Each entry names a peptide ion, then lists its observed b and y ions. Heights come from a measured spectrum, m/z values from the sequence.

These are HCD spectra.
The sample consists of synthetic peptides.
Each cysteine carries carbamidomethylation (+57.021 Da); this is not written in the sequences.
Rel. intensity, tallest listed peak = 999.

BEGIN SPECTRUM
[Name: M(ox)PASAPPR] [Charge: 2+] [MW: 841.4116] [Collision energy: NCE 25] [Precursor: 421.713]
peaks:
- {175.119, 185} y(1)
- {245.095, 384} b(2)
- {316.133, 135} b(3)
- {348.195, 459} y(7)(2+)
- {369.224, 999} y(3)
- {440.262, 149} y(4)
- {527.294, 892} y(5)
- {598.331, 407} y(6)
- {695.383, 185} y(7)
END SPECTRUM

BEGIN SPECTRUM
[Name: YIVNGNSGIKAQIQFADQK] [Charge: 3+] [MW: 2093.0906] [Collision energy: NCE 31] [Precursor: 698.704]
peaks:
- {147.113, 400} y(1)
- {275.171, 394} y(2)
- {277.155, 917} b(2)
- {376.223, 54} b(3)
- {390.198, 210} y(3)
- {461.235, 177} y(4)
- {608.304, 303} y(5)
- {736.362, 174} y(6)
- {802.923, 336} y(15)(2+)
- {849.446, 164} y(7)
- {859.945, 557} y(16)(2+)
- {909.479, 999} y(17)(2+)
- {910.471, 436} b(17)(2+)
- {1048.542, 242} y(9)
- {1176.637, 60} y(10)
END SPECTRUM

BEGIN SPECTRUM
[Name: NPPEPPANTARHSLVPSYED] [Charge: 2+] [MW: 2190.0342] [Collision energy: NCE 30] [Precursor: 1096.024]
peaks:
- {212.103, 165} b(2)
- {263.087, 43} y(2)
- {309.156, 122} b(3)
- {426.151, 91} y(3)
- {438.198, 181} b(4)
- {610.235, 999} y(5)
- {685.334, 70} b(13)(2+)
- {709.304, 125} y(6)
- {791.410, 136} b(15)(2+)
- {877.429, 604} y(16)(2+)
- {909.420, 36} y(8)
- {990.477, 60} y(18)(2+)
- {1039.003, 602} y(19)(2+)
- {1273.617, 57} y(11)
- {1374.665, 38} y(12)
- {1482.745, 58} b(14)
- {1488.708, 36} y(13)
- {1581.813, 226} b(15)
- {1656.798, 58} y(15)
- {1753.850, 395} y(16)
- {1882.893, 37} y(17)
- {1979.946, 105} y(18)
END SPECTRUM

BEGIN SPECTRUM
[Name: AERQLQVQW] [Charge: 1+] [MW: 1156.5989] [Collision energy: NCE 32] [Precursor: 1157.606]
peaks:
- {201.087, 152} b(2)
- {333.156, 152} y(2)
- {357.188, 650} b(3)
- {560.283, 139} y(4)
- {598.331, 341} b(5)
- {726.389, 417} b(6)
- {825.458, 373} b(7)
- {953.516, 768} b(8)
- {957.526, 999} y(7)
END SPECTRUM

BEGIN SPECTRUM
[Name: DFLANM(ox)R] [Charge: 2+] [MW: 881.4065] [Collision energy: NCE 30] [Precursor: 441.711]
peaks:
- {175.119, 50} y(1)
- {254.121, 7} y(4)(2+)
- {263.103, 596} b(2)
- {310.663, 69} y(5)(2+)
- {322.154, 39} y(2)
- {376.187, 62} b(3)
- {436.197, 296} y(3)
- {507.234, 999} y(4)
- {620.318, 775} y(5)
END SPECTRUM